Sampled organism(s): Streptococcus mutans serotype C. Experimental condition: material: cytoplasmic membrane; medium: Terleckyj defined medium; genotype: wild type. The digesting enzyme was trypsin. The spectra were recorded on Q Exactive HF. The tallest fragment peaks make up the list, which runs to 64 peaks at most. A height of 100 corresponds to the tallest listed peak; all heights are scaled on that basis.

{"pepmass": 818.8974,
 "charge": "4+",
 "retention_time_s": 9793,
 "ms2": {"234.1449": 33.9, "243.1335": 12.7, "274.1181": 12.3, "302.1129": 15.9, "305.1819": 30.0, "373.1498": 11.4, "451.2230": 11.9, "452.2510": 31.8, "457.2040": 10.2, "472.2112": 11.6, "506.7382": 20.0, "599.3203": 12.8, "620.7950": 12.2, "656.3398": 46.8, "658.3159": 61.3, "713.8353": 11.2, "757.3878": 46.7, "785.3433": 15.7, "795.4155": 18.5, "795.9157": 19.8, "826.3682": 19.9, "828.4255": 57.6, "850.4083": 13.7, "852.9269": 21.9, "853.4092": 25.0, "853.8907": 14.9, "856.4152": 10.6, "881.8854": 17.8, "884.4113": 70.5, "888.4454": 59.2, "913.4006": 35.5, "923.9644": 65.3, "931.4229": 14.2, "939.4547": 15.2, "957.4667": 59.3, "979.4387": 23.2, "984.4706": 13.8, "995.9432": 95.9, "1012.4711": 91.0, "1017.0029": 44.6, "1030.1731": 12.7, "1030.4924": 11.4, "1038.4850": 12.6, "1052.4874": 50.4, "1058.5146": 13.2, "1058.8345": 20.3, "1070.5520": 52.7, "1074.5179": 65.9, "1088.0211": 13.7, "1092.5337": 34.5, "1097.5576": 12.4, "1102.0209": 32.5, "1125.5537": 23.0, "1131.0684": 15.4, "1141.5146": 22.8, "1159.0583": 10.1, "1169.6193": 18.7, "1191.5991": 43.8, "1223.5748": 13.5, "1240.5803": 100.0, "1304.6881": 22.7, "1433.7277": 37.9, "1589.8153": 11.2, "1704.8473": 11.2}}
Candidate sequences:
1) VSAERDPEQIDWAADGVEIVLEATGFFASK with a sodium ion in place of a proton (+21.982 Da) (unlocalised)	probable
Organism: Streptococcus mutans
Neutral mass: 3271.560 Da
Fragment assignments: y2 at 234.1449 | y3 at 305.1819 | y4 at 452.2510 | y5 at 599.3203 | y6 at 656.3398 | y7 at 757.3878 | y8 at 828.4255 | y9 at 957.4667 | y10 at 1070.5520 | y11 at 1169.6193 | y13 at 1433.7277 | y15 at 1589.8153 | y15(2+) at 795.4155 | y16 at 1704.8473 | y16(2+) at 852.9269 | y17(2+) at 888.4454 | y18(2+) at 923.9644 | y19(2+) at 1017.0029 | y20(2+) at 1074.5179 | y21(2+) at 1131.0684 | y29(3+) at 1058.5146 | b6 at 658.3159 | b8 at 884.4113 | b9 at 1012.4711 | b9(2+) at 506.7382 | b10 at 1125.5537 | b11 at 1240.5803 | b11(2+) at 620.7950 | b12(2+) at 713.8353 | b18(2+) at 995.9432 | b19(2+) at 1052.4874 | b20(2+) at 1102.0209 | y9-18 at 939.4547 | a8 at 856.4152 | a9 at 984.4706 | a10 at 1097.5576 | internal LE at 243.1335 | internal DW-28 at 274.1181 | internal DW at 302.1129 | internal DWA at 373.1498 | y15(2+) isotope at 795.9157